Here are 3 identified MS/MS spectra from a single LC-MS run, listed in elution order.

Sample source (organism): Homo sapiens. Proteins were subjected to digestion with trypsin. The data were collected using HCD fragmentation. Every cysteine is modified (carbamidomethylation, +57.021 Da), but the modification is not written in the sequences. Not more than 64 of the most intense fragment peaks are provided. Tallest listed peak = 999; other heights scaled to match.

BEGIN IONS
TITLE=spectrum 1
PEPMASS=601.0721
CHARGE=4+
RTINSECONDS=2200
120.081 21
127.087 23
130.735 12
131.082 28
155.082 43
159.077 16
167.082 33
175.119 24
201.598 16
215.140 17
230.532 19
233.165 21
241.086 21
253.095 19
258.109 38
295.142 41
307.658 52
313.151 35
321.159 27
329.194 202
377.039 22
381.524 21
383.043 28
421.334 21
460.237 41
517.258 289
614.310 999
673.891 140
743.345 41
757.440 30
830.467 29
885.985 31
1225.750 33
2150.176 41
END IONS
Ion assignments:
175.119  y1
329.194  y3
460.237  y4
517.258  y5
614.310  y6
307.658  y6^2+
159.077  b2
673.891  b13^2+
131.082  a2
127.087  internal PG-CO
155.082  internal PG
258.109  internal QE
295.142  internal PSQ-H2O
313.151  internal PSQ
120.081  immonium F
Suggested sequence: SAVARPPRPGPFLPSQEPGMGPR
Estimated confidence: fairly confident, 90%
Mods: none
Mass error: +4.5 ppm
Protein: E3 ubiquitin-protein ligase RNF43 (RNF43, Q68DV7)
Taxon: Homo sapiens

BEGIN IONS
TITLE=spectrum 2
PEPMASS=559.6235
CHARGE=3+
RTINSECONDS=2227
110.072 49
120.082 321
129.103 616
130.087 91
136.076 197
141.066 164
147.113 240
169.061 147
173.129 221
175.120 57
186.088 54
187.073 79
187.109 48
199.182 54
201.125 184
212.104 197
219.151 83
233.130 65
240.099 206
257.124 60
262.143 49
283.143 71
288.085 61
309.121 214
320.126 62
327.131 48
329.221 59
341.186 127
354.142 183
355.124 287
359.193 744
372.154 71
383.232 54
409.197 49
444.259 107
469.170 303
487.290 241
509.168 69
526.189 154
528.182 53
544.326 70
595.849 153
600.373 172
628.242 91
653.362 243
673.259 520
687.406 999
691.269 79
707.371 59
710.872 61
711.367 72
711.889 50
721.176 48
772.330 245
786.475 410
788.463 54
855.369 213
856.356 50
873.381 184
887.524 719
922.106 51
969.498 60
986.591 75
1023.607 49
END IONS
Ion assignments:
147.113  y1
262.143  y2
359.193  y3
487.290  y4
600.373  y5
687.406  y6
786.475  y7
887.524  y8
444.259  y8^2+
986.591  y9
595.849  y11^2+
653.362  y12^2+
710.872  y13^2+
186.088  b2
257.124  b3
372.154  b4
691.269  b7
129.103  y1-H2O
130.087  y1-NH3
341.186  y3-H2O
169.061  b2-NH3
240.099  b3-NH3
354.142  b4-H2O
355.124  b4-NH3
469.170  b5-H2O
526.189  b6-H2O
673.259  b7-H2O
772.330  b8-H2O
873.381  b9-H2O
173.129  internal VT-CO
187.073  internal AD
187.109  internal VS
201.125  internal VT
288.085  internal DDG
320.126  internal DGF
329.221  internal SLK
120.082  immonium F
Suggested sequence: QGADDGFVTVSLKPDK
Estimated confidence: confident, 99%
Mods: none
Mass error: +4.1 ppm
Protein: TBC1 domain family member 9 (TBC1D9, Q6ZT07)
Taxon: Homo sapiens

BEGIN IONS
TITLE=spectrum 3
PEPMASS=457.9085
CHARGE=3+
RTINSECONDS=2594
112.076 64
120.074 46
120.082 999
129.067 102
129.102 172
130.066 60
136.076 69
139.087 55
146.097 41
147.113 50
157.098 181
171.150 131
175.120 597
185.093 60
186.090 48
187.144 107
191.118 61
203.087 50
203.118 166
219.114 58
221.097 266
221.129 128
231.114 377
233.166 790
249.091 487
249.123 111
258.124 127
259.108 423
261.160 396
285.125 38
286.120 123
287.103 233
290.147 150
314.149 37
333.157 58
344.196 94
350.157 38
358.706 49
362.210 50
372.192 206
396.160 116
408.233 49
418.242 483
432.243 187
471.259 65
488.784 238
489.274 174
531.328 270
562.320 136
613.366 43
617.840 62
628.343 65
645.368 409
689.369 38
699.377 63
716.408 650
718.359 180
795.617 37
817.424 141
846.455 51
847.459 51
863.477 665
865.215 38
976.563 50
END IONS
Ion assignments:
175.120  y1
290.147  y2
418.242  y3
531.328  y4
645.368  y5
716.408  y6
358.706  y6^2+
863.477  y7
432.243  y7^2+
976.563  y8
488.784  y8^2+
562.320  y9^2+
249.091  b2
396.160  b3
628.343  y5-NH3
699.377  y6-NH3
846.455  y7-NH3
185.093  b2-CH4SO
221.097  a2
191.118  internal FA-CO
219.114  internal FA
221.129  internal TF-CO
231.114  internal TF-H2O
233.166  internal FL-CO
249.123  internal TF
261.160  internal FL
333.157  internal FAN
344.196  internal TFL-H2O
362.210  internal TFL
408.233  internal FLF
471.259  internal NLKD
120.082  immonium F
847.459  y7-NH3 M+1
Suggested sequence: M(+15.99)TFLFANLKDR
Estimated confidence: confident, 99%
Mods: oxidation on M1
Mass error: +1.5 ppm